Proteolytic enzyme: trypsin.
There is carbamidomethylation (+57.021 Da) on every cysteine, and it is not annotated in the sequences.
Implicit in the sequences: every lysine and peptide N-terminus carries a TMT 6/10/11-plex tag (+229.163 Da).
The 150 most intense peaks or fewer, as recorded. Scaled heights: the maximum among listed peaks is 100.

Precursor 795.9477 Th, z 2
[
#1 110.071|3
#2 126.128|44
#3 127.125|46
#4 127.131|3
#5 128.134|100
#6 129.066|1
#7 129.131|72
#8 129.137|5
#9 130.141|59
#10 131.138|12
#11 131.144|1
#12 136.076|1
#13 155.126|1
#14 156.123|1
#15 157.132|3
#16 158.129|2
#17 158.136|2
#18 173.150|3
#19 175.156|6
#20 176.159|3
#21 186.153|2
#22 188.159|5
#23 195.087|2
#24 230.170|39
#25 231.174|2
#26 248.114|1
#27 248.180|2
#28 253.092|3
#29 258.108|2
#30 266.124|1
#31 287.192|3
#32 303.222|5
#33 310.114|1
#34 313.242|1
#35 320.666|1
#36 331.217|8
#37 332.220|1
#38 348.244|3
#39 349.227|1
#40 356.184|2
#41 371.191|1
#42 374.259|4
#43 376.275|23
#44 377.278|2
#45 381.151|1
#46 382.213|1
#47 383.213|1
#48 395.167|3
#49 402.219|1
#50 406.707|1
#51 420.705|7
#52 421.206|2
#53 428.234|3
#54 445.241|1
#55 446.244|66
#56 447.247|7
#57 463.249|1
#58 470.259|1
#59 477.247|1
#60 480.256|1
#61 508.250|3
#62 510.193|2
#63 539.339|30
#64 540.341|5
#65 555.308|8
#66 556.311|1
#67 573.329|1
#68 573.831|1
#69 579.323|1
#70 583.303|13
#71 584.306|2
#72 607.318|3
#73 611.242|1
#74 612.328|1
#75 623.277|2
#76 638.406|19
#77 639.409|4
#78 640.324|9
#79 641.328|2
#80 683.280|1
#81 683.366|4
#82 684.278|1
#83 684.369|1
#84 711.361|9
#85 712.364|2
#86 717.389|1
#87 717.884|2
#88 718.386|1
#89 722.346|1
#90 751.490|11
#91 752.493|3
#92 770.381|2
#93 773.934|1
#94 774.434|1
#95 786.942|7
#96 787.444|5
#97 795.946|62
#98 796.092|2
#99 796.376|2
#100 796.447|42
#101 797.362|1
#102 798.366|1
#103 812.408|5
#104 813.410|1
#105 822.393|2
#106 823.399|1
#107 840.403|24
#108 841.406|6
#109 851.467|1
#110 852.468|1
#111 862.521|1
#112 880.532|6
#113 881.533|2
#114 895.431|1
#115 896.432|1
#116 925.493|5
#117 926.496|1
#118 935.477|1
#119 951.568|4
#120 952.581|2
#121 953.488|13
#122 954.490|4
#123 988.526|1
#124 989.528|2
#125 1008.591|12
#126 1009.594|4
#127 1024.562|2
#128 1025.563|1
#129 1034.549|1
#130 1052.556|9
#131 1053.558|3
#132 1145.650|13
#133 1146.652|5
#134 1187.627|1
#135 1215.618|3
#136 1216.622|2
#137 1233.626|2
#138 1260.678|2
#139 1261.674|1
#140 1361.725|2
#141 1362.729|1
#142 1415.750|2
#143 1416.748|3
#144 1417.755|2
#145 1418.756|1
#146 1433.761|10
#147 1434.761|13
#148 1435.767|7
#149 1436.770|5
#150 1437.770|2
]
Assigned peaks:
* 376.28 = y1 +K
* 539.34 = y2 +Y
* 638.41 = y3 +V
* 751.49 = y4 +I
* 880.53 = y5 +E
* 951.57 = y6 +A
* 1008.59 = y7 +G
* 1145.65 = y8 +H
* 573.33 = y8++
* 1260.68 = y9 +D
* 331.22 = b1 +T
* 446.24 = b2 +D
* 583.30 = b3 +H
* 640.32 = b4 +G
* 711.36 = b5 +A
* 356.18 = b5++
* 840.40 = b6 +E
* 420.71 = b6++
* 953.49 = b7 +I
* 477.25 = b7++
* 1052.56 = b8 +V
* 1215.62 = b9 +Y
* 862.52 = y5-H2O
* 428.23 = b2-H2O
* 822.39 = b6-H2O
* 935.48 = b7-H2O
* 1034.55 = b8-H2O
* 303.22 = a1
* 555.31 = a3
* 612.33 = a4
* 683.37 = a5
* 812.41 = a6
* 925.49 = a7
* 1024.56 = a8
* 1187.63 = a9
* 786.94 = parent-H2O++
* 795.95 = parent++
* 129.07 = int(GA)
* 195.09 = int(HG)
* 253.09 = int(DH)
* 258.11 = int(GAE)
* 266.12 = int(HGA)
* 310.11 = int(DHG)
* 371.19 = int(GAEI)
* 381.15 = int(DHGA)
* 395.17 = int(HGAE)
* 110.07 = immonium H
* 136.08 = immonium Y
* 230.17 = whole tag
* 126.13 = reporter ion
* 127.13 = reporter ion
* 127.13 = reporter ion
* 128.13 = reporter ion
* 129.13 = reporter ion
* 129.14 = reporter ion
* 130.14 = reporter ion
* 131.14 = reporter ion
* 131.14 = reporter ion
* 231.17 = whole tag iso1
* 332.22 = b1 iso1
* 377.28 = y1 iso1
* 421.21 = b6++ iso1
* 447.25 = b2 iso1
* 540.34 = y2 iso1
* 556.31 = a3 iso1
* 573.83 = y8++ iso1
* 584.31 = b3 iso1
* 639.41 = y3 iso1
* 641.33 = b4 iso1
* 684.37 = a5 iso1
* 712.36 = b5 iso1
* 752.49 = y4 iso1
* 787.44 = parent-H2O++ iso1
* 796.45 = parent++ iso1
* 813.41 = a6 iso1
* 823.40 = b6-H2O iso1
* 841.41 = b6 iso1
* 881.53 = y5 iso1
* 926.50 = a7 iso1
* 954.49 = b7 iso1
* 1009.59 = y7 iso1
* 1025.56 = a8 iso1
* 1053.56 = b8 iso1
* 1146.65 = y8 iso1
* 1216.62 = b9 iso1
* 1261.67 = y9 iso1
Interpretation: TDHGAEIVYK, probability 99%
Molecular formula: C66[13C]8H117N15[15N]2O21
Theoretical neutral mass: 1589.8819 Da
Precursor error: -0.7 ppm
Intensity explained: 87%
Source protein: Microtubule-associated protein tau (MAPT, P10636)
Residues: 703-712
Precursor neutral mass: 1589.881 Da
Order not shown by the fragments: none